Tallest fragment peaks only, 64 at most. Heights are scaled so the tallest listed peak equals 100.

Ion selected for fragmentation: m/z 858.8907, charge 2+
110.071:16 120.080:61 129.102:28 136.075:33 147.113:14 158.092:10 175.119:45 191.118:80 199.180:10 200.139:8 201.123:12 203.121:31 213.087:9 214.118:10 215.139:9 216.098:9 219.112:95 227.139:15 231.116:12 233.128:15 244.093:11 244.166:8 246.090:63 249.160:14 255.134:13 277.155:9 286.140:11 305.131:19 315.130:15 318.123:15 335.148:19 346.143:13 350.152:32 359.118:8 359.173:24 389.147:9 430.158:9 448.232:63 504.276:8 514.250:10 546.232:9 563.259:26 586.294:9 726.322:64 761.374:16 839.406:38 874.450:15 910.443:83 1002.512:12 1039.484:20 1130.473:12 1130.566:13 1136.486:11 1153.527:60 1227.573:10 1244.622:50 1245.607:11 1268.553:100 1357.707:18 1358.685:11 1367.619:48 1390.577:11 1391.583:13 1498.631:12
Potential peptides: {"AFMVDNEAIYDIC[+57.0215]R": 0.99}
Modifications: carbamidomethylation on C13; Molecular formula: C74H113N19O24S2; Theoretical neutral mass: 1715.7647 Da; Intensity explained: 66%; Bond coverage: 12 of 13; Order taken from the database: A1-F2
Assigned peaks: 120.080 (F immonium), 136.075 (Y immonium), 158.092 (y1-NH3+), 175.119 (y1+), 191.118 (a2+), 203.121 (internal-MV-CO), 216.098 (internal-NE-CO), 219.112 (b2+), 231.116 (internal-MV), 244.093 (internal-NE), 249.160 (internal-IY-CO), 277.155 (internal-IY), 315.130 (internal-NEA), 318.123 (y2-NH3+), 335.148 (y2+), 346.143 (internal-MVD), 350.152 (b3+), 359.118 (internal-DNE), 389.147 (internal-DIC[+57.0215]), 430.158 (internal-DNEA), 448.232 (y3+), 546.232 (b5-H2O+), 563.259 (y4+), 726.322 (y5+), 839.406 (y6+), 910.443 (y7+), 1039.484 (y8+), 1153.527 (y9+), 1268.553 (y10+), 1367.619 (y11+)

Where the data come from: Species: Homo sapiens. The sample: clinical group: histologically normal; time: adult; material: B cells; extract: basic reversed-phase peptide fractionation; method: basic reversed-phase fractionation, LTQ Orbitrap Elite; fraction: 12. Fragmented by HCD.